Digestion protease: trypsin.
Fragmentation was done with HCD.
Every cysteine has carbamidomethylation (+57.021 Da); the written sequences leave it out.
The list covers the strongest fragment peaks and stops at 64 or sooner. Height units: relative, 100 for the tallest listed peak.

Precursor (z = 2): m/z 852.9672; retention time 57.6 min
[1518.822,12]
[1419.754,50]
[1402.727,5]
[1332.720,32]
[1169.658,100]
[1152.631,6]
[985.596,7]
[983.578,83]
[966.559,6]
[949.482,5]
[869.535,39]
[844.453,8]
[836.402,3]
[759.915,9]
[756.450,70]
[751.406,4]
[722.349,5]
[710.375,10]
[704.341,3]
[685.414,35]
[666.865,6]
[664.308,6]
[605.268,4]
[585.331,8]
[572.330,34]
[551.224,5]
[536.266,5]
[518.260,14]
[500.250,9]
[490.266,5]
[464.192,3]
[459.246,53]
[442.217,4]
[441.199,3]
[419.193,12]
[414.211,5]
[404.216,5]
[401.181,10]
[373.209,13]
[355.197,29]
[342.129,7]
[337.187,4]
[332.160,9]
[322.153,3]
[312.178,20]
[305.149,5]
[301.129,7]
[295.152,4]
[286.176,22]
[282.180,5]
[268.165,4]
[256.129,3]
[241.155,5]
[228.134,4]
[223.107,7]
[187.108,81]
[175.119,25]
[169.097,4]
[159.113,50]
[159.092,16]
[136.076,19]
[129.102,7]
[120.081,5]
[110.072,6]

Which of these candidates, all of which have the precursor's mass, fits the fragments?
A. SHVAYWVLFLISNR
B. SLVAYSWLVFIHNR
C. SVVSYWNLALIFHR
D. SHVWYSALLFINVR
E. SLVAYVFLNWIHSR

Select C (SVVSYWNLALIFHR). In terms of matched b and y ions, the counts are 1 for A, 1 for B, 22 for C, 1 for D and 1 for E.

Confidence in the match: 99%
Fragment matches:
mz,ion
110.072,immonium H
120.081,immonium F
136.076,immonium Y
159.092,immonium W
159.113,a2
169.097,b2-H2O
175.119,y1
187.108,b2
228.134,int NL
268.165,b3-H2O
286.176,b3
295.152,y2-NH3
301.129,int WN
312.178,y2
355.197,b4-H2O
373.209,b4
414.211,int WNL
442.217,y3-NH3
459.246,y3
464.192,int YWN
518.260,b5-H2O
536.266,b5
551.224,int SYWN
572.330,y4
585.331,y9++
666.865,y10++
685.414,y5
704.341,b6-H2O
710.375,y11++
722.349,b6
751.406,y12-NH3++
756.450,y6
759.915,y12++
844.453,prec-NH3++
869.535,y7
949.482,b8
966.559,y8-NH3
983.578,y8
1152.631,y9-NH3
1169.658,y9
1332.720,y10
1402.727,y11-NH3
1419.754,y11
1518.822,y12